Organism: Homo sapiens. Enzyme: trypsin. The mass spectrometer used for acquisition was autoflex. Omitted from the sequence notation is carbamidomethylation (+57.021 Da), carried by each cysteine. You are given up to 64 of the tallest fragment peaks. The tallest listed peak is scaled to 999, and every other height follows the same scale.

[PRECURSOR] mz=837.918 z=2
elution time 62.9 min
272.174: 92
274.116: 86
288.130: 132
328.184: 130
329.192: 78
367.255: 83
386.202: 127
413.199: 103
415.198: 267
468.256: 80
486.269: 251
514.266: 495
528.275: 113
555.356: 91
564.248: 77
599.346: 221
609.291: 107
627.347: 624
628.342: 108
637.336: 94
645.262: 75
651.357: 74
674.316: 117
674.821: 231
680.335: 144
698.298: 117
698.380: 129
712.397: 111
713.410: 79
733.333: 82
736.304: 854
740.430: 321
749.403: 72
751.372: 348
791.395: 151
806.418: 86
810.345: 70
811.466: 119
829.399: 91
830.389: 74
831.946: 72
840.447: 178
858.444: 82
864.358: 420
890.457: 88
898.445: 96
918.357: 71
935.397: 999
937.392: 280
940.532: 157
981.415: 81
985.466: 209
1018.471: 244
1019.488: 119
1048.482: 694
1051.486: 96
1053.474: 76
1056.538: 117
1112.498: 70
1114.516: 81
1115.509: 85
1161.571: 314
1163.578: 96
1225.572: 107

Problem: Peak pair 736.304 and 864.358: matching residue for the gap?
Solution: Gap: 128.054 | Match: glutamine (Q) | Residue mass: 128.059

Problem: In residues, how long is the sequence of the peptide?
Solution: Number of residues: 14.

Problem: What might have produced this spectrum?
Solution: LVDWLLAQGDCQTR
Estimated confidence: almost certain, 99%

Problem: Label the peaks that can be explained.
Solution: [(935.397, "y8"), (736.304, "y6"), (1048.482, "y9"), (627.347, "b5"), (514.266, "b4"), (864.358, "y7"), (740.430, "b6"), (1161.571, "y10"), (415.198, "internal DWL"), (486.269, "a4"), (328.184, "b3"), (811.466, "b7"), (674.316, "y11(2+)"), (829.399, "prec-17(2+)"), (564.248, "y4"), (918.357, "y8-17")]

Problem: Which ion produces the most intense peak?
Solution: The peak at m/z 935.397 comes from y8, that is, the last 8 residues (AQGDCQTR), charge 1+.

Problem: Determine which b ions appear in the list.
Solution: b3, b4, b5, b6 and b7.